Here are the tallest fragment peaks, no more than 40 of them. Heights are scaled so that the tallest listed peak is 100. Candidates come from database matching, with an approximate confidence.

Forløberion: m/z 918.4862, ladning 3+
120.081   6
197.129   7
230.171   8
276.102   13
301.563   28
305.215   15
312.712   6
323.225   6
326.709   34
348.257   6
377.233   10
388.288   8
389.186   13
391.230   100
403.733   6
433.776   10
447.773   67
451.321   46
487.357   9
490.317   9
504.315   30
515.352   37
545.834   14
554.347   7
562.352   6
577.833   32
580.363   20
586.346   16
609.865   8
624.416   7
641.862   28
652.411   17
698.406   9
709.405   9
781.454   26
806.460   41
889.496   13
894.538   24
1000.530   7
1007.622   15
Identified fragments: 451.321 y1 +K[TMTpro] | 580.363 y2 +E | 709.405 y3 +E | 806.460 y4 +P | 403.733 y4^2 | 515.352 b2 +[TMTpro]-PL | 652.411 b3 +H | 326.709 b3^2 | 781.454 b4 +E | 391.230 b4^2 | 894.538 b5 +L | 447.773 b5^2 | 1007.622 b6 +I | 504.315 b6^2 | 577.833 b7^2 +M[Oxidation] | 641.862 b8^2 +Q | 698.406 b9^2 +L | 562.352 y2-18 | 889.496 y5-98 | 487.357 a2 | 624.416 a3 | 276.102 M[Oxidation]Q internal | 389.186 IM[Oxidation]Q internal | 305.215 whole tag
Interpretation: [TMTpro]-PLHELIM[Oxidation]QLLEET[Phospho]PEEK[TMTpro], 99%
Mods: a TMTpro tag on the N-terminus, oxidation on M7, phosphorylation on T13 and a TMTpro tag on K17
Chemical formula: C107[13C]14H200N23[15N]4O40PS
Precursor error: +4.1 ppm
Intensity explained: 80%
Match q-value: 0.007
Taxon: Mus musculus
Order not shown by the fragments: P1-L2, L10-T13

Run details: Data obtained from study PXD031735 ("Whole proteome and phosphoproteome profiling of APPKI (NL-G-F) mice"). This one is from Mus musculus. Conditions of this sample: material: brain. The digest was prepared with trypsin. Instrument: Q Exactive HF (fragmentation by HCD).